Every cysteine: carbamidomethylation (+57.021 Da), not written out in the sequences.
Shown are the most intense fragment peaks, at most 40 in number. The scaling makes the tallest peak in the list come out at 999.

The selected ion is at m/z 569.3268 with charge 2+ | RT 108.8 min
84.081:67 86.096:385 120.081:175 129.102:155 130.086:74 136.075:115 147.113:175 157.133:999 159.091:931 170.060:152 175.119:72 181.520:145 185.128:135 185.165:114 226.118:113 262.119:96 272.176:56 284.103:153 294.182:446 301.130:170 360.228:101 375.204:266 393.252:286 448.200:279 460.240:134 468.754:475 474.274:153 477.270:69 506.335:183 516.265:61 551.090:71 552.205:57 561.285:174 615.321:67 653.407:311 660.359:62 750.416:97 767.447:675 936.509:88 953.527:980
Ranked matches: {"ALWNFLVFK": "very high, 99%"}
Mods: none
Calculated mass: 1136.6383 Da
Matched intensity: 85%
Cleavages seen: 7 of 8
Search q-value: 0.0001
From protein: Long chain acyl-CoA synthetase 9 (KIW84_061175, A0A9D5A3T3)
Position in protein: 401-409
Residues whose order the peaks leave open: A1-L2
What each peak is: imm K-NH3 (84.08) | imm L/I (86.10) | imm F (120.08) | y1-H2O (129.10) | y1-NH3 (130.09) | y1 (147.11) | a2 (157.13) | imm W (159.09) | b2 (185.13) | int NF (262.12) | y2 (294.18) | int WN (301.13) | int FLV (360.23) | int NFL (375.20) | y3 (393.25) | int WNF (448.20) | y7-NH3++ (468.75) | int NFLV (474.27) | y7++ (477.27) | y4 (506.34) | int LWNF (561.29) | y5 (653.41) | y6-NH3 (750.42) | y6 (767.45) | y7-NH3 (936.51) | y7 (953.53)

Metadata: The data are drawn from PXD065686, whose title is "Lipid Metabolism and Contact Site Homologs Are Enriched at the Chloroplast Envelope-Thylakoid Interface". Species: Lathyrus oleraceus. Experimental condition: material: chloroplast membrane fraction; extract: sucrose gradient membrane fraction, in-gel tryptic digest. The protease here was trypsin. Acquired on Orbitrap Eclipse.